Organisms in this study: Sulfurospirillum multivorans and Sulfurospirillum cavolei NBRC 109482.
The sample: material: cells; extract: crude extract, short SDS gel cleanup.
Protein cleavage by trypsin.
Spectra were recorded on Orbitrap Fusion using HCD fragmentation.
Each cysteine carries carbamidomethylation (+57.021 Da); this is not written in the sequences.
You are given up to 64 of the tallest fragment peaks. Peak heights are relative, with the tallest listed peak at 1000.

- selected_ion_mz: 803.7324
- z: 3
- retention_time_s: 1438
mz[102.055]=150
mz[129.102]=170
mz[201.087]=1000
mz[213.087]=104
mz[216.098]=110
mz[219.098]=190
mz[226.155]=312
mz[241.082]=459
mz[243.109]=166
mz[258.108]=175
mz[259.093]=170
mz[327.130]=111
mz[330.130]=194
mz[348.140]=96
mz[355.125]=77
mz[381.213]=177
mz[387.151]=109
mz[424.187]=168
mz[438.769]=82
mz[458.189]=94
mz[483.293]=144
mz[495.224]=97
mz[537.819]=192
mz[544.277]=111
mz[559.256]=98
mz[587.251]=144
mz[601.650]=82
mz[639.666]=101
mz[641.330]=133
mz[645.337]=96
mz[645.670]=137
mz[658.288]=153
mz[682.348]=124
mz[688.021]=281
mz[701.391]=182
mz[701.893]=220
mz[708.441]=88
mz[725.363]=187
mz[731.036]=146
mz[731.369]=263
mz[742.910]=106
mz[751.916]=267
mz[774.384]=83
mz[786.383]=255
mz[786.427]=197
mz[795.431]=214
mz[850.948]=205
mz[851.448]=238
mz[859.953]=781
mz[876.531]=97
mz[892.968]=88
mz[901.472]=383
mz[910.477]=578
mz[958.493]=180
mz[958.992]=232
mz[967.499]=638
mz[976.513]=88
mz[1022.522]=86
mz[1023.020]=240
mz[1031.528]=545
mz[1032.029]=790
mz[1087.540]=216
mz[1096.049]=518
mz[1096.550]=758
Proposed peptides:
#1 KPKEPKPAPTPTETSETNQEEA, probability 99%
Modifications: none
Chemical formula: C102H165N27O40
Calculated monoisotopic mass: 2408.1707 Da
Precursor mass error: +1.9 ppm
Explained intensity: 77%
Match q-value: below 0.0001
Protein match: Hydrogenase-4 component A, iron-sulfur cluster containing subunit (hyfA, A0AA86ANB0)
Location: 197-218
Precursor neutral mass: 2408.175 Da
Residues whose order the peaks leave open: K1-P2, K3-E4, P5-K6, P7-A8, P9-T10, P11-E13, E21-A22
Matched peaks:
* 201.09 = y2-H2O
* 1032.03 = b19++ isotope
* 859.95 = b16++
* 1096.55 = b20++ isotope
* 967.50 = b18++
* 910.48 = b17++
* 1031.53 = b19++
* 1096.05 = b20++
* 241.08 = int. EE-H2O
* 901.47 = b17-H2O++
* 226.16 = b2
* 751.92 = b14++
* 1023.02 = b19-NH3++
* 851.45 = b16-H2O++ isotope
* 958.99 = b18-NH3++
* 701.89 = b13++ isotope
* 1087.54 = b20-NH3++
* 795.43 = b15++
* 850.95 = b16-H2O++
* 786.43 = b15-H2O++
* 330.13 = y3-H2O
* 537.82 = b10++
* 219.10 = y2
* 701.39 = b13++
* 958.49 = b18-H2O++
* 258.11 = int. QE
* 259.09 = int. EE
* 243.11 = int. NQ
* 102.06 = immonium E
* 483.29 = b4
* 216.10 = int. TN
* 387.15 = int. QEE
* 742.91 = b14-H2O++
* 876.53 = b8
* 348.14 = y3
* 458.19 = y4-H2O
* 708.44 = b6
* 1022.52 = b19-H2O++
* 438.77 = b8++